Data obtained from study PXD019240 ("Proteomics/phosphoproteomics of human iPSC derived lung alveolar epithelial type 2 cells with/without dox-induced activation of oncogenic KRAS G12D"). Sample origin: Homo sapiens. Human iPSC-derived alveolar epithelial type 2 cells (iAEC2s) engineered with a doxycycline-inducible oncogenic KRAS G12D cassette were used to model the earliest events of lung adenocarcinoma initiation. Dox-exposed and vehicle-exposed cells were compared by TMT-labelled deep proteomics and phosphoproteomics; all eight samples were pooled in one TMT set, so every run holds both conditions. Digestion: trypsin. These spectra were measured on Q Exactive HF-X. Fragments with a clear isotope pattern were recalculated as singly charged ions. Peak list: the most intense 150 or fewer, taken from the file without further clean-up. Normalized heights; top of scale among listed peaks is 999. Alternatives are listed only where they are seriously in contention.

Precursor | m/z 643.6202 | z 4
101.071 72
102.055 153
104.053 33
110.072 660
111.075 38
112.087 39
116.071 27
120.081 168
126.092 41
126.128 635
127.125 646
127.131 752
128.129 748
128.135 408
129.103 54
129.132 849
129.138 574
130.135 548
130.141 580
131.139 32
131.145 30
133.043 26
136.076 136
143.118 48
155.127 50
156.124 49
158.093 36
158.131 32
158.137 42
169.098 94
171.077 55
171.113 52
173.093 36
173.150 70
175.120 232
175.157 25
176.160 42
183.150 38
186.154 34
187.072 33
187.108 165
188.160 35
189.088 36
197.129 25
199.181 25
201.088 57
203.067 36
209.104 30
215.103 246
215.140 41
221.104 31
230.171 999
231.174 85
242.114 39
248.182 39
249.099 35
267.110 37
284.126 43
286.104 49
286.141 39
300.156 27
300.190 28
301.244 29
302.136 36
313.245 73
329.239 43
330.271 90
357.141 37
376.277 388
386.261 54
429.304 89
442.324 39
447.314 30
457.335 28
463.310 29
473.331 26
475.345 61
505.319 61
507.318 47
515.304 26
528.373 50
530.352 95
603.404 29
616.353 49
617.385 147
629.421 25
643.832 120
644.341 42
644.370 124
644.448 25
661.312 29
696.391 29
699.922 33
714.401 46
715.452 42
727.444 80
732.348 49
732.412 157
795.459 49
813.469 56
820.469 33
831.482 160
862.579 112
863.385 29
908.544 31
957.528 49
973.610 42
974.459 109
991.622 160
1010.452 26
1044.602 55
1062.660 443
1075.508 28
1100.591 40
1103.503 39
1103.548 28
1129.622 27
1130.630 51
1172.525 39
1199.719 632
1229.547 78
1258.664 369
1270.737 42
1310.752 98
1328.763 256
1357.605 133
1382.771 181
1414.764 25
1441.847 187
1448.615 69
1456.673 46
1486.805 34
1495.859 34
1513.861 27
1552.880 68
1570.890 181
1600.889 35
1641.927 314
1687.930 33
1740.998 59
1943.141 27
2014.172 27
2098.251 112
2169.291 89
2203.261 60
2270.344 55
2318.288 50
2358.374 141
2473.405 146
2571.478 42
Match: VDSTAK(tmt)VAEIEHAEK(tmt)EK(tmt) (confidence 99%)
PTMs: a TMT 6/10/11-plex tag on K6, a TMT 6/10/11-plex tag on K15 and a TMT 6/10/11-plex tag on K17
Theoretical neutral mass: 2570.4524 Da
Precursor mass error: -0.3 ppm
Intensity explained: 71%
Protein match: T-complex protein 1 subunit beta (CCT2, P78371)
Residues: 258-274
Protein's organism: Homo sapiens
Precursor neutral mass: 2570.452 Da
Order not shown by the fragments: V1-D2
Annotated peaks: 102.06: immonium E | 110.07: immonium H | 111.08: immonium H isotope | 126.13: reporter ion | 127.13: reporter ion | 127.13: reporter ion | 128.13: reporter ion | 128.14: reporter ion | 129.13: reporter ion | 129.14: reporter ion | 130.14: reporter ion | 130.14: reporter ion | 131.14: reporter ion | 131.15: reporter ion | 143.12: VA-CO internal | 171.08: ST-H2O internal | 171.11: VA internal | 173.09: TA internal | 187.11: a2+ | 189.09: ST internal | 201.09: AE internal | 203.07: DS internal | 209.10: HA internal | 215.10: b2+ | 230.17: tag ion | 231.17: tag ion isotope | 249.10: EH-H2O internal | 267.11: EH internal | 284.13: b3-H2O+ | 300.16: VAE internal | 302.14: b3+ | 376.28: y1+ | 429.30: AK(tmt) internal | 457.34: K(tmt)V internal | 505.32: y2+ | 528.37: AK(tmt)V internal | 530.35: TAK(tmt) internal | 616.35: EK(tmt)E internal | 617.39: STAK(tmt) internal | 629.42: TAK(tmt)V internal | 813.47: b6-H2O+ | 831.48: b6+ | 862.58: y3+ | 973.61: y4-H2O+ | 991.62: y4+ | 1062.66: y5+ | 1130.63: b9+ | 1199.72: y6+ | 1310.75: y7-H2O+ | 1328.76: y7+ | 1441.85: y8+ | 1552.88: y9-H2O+ | 1570.89: y9+ | 1641.93: y10+ | 1741.00: y11+ | 2098.25: y12+ | 2169.29: y13+ | 2270.34: y14+ | 2571.48: precursor+